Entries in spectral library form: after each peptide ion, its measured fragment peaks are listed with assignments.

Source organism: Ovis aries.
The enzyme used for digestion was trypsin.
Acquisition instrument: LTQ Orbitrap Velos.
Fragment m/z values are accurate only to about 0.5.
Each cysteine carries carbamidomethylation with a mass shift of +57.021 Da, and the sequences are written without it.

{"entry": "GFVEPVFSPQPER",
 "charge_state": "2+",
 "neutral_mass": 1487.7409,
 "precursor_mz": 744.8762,
 "mzs": [229.1,231.2,259.2,304.2,401.2,405.2,421.3,422.3,433.2,528.8,529.4,542.3,601.4,626.4,627.4,629.5,642.8,710.5,713.4,714.4,776.5,777.5,843.9,850.5,860.6,861.5,863.4,864.6,903.6,920.5,959.6,960.6,1048.7,1056.7,1057.7,1066.7,1067.7,1088.7,1185.7,1186.7],
 "intensities": [486,461,534,1649,1780,1254,656,533,2028,1221,742,532,671,4106,734,1470,422,453,5146,1098,2087,1013,391,554,3867,842,1721,690,463,378,769,414,411,10000,4729,514,535,1204,1387,676],
 "annotation": ["","","","y2 or b3","y3","a4","","","b4","y9++","y4","","a6","y5","y5 isotope","b6","y11++","","y6","y6 isotope","b7","b7 isotope","","","y7","y7 isotope","b8","b8 isotope","","","y8","","","y9","y9 isotope","","","b10","y10 or b11",""]}
Confidence: very high

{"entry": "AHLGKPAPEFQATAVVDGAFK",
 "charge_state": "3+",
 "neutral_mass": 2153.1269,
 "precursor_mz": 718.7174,
 "mzs": [209.0,227.1,322.2,422.3,537.4,588.7,624.6,636.4,637.4,638.6,655.2,665.7,674.6,675.5,676.5,688.6,735.4,736.5,806.6,807.5,828.6,839.7,840.3,863.6,875.6,876.8,882.3,883.1,896.6,901.6,907.5,908.5,917.2,933.1,965.6,973.9,978.7,979.6,1021.3,1058.9],
 "intensities": [3240,2749,4307,3433,3552,2170,3445,6230,1986,1934,3318,3306,2141,4644,1930,2139,6182,3174,7803,3115,2020,5913,2437,2023,2251,3833,4631,3699,2455,1969,10000,6064,3425,2048,2306,6250,6768,3384,2461,2413],
 "annotation": ["b2","","b3","y4","y5","b11++","b12++","y6","y6 isotope","","","","","","","","y7","y7 isotope","y8","y8 isotope","","","","","","","","","","b9","y9","y9 isotope","y18++","","","y19++","y10","y10 isotope","",""]}
Confidence: very high

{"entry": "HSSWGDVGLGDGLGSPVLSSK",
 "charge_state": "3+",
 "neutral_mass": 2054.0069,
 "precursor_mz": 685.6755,
 "mzs": [321.2,343.1,408.3,434.3,583.6,584.9,611.3,613.6,618.6,630.4,631.6,632.8,641.1,642.1,652.5,653.4,654.5,658.4,717.5,718.5,738.4,756.5,757.5,769.4,774.5,775.6,809.9,826.4,837.4,859.5,868.5,870.6,901.8,932.6,939.6,940.7,964.7,996.6,1168.6,1169.7],
 "intensities": [1014,811,1203,1191,1000,933,861,1361,1333,1898,1001,1748,1901,1838,801,844,851,804,3682,1176,909,2374,2573,897,10000,3313,859,1608,909,947,1315,1022,1482,984,1818,1293,2219,1187,2108,1191],
 "annotation": ["y3","","","y4","","b12++","","","","y6","y6 isotope","","","","","","","","y7","y7 isotope","","y8-H2O","","b7","y8","y8 isotope","","b8","","","","y9-NH3","","","b9","b9 isotope","","b10","b12","b12 isotope"]}
Confidence: very high

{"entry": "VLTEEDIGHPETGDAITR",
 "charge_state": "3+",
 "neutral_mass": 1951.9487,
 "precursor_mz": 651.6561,
 "mzs": [185.2,213.1,227.1,231.2,246.2,272.2,296.2,314.4,324.2,425.4,460.4,480.4,487.9,539.5,569.6,572.3,575.4,577.4,612.6,617.0,617.8,653.8,691.5,701.3,733.6,755.9,756.7,782.5,783.5,800.6,813.9,820.5,821.6,853.8,861.0,871.1,871.9,907.2,959.5,976.6],
 "intensities": [861,1886,698,598,786,746,745,756,1321,548,574,1407,583,608,529,488,889,926,707,561,580,522,677,1010,1288,967,1001,1094,574,722,892,1880,499,698,484,10000,543,514,3970,906],
 "annotation": ["a2","b2","","","","","b3-H2O","b3","","b4-H2O","y4","y9++","","","","b5","y5","y11++","","","","","y13++","","y7","y14++","","b7-H2O","b7-H2O isotope","b7","","y15++","","","","y16++","","","y9","b9-H2O"]}
Confidence: very high

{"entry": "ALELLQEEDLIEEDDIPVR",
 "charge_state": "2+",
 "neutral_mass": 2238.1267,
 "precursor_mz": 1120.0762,
 "mzs": [371.2,481.4,484.4,599.4,714.5,741.5,742.5,759.6,843.6,854.6,855.6,872.6,873.7,905.5,954.7,972.6,973.6,987.6,1041.6,1055.8,1076.6,1083.8,1085.7,1154.8,1198.9,1267.8,1268.9,1271.7,1313.9,1314.8,1333.0,1397.1,1442.8,1526.0,1572.0,1573.0,1699.9,1756.2,1869.1,1870.1],
 "intensities": [5615,952,1516,1482,1881,2377,1409,845,2275,2148,1990,1169,1094,859,1037,7769,2113,847,1747,935,869,974,2458,2571,1024,4231,2083,905,1484,1858,982,1202,871,891,1193,934,906,896,10000,6504],
 "annotation": ["y3","","y4","y5","y6","","","","y7","","","","","","y8-H2O or y16-H2O++","y8","y8 isotope","","b9","","","","y9","b10","y10","b11","b11 isotope","","y11","","","b12","y12","b13","y13","y13 isotope","y14","b15","b16","b16 isotope"]}
Confidence: high

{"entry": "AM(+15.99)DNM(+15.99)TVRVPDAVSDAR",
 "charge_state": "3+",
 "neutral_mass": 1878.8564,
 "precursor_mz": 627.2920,
 "mzs": [202.1,219.0,246.2,355.3,415.9,448.2,476.2,493.8,511.7,512.6,525.9,543.4,547.3,555.4,567.4,568.3,593.2,594.9,596.9,600.4,643.6,681.5,699.4,717.4,733.4,760.4,774.0,777.2,799.7,812.4,818.1,830.5,831.5,832.5,833.5,840.3,929.6,951.5,1050.7,1051.7],
 "intensities": [610,684,6343,598,913,949,1803,652,754,646,685,1824,1199,1077,619,608,834,822,831,604,686,766,1879,814,1666,691,727,894,1115,600,994,10000,8262,2681,714,758,852,725,1993,898],
 "annotation": ["b2-NH3","b2","y2","","y8++","y4 or b4","b8++","","","","b9++","y10++","y5","","","","y11++","","","y6-H2O","y12++","","","","y7","b14++","y14++","","","y8-H2O","b15++","y8","","","","","y9","b8","b9","b9 isotope"]}
Confidence: very high